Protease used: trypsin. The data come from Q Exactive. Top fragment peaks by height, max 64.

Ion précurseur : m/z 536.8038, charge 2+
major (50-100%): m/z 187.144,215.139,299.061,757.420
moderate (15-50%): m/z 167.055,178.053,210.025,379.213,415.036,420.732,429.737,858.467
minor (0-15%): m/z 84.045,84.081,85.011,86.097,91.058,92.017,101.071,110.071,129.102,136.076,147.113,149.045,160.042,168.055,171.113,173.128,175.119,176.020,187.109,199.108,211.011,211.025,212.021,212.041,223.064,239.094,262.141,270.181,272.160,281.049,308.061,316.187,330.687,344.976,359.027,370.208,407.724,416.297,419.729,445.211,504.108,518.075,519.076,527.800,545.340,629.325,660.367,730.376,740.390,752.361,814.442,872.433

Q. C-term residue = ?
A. Lysine (K)

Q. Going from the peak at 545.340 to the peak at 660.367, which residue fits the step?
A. Here the gap is 115.027, a match for aspartate (D) with its residue mass of 115.027.

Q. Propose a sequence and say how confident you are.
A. TLTPDELRK (99%)

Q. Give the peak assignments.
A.
m/z 147.113: y1 +K
m/z 416.297: y3 +LR
m/z 545.340: y4 +E
m/z 660.367: y5 +D
m/z 330.687: y5++
m/z 757.420: y6 +P
m/z 379.213: y6++
m/z 858.467: y7 +T
m/z 429.737: y7++
m/z 215.139: b2 +TL
m/z 316.187: b3 +T
m/z 129.102: y1-H2O
m/z 740.390: y6-NH3
m/z 370.208: y6-H2O++
m/z 420.732: y7-H2O++
m/z 187.144: a2
m/z 527.800: parent-H2O++
m/z 171.113: int(TP-CO)
m/z 199.108: int(TP)
m/z 84.045: E-H2O immonium
m/z 84.081: K-NH3 immonium
m/z 86.097: L/I immonium

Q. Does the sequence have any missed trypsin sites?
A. 1 left uncut: after R8.

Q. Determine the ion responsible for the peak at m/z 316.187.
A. The peak at m/z 316.187 belongs to b3, i.e. the first 3 residues (TLT), charge 1+.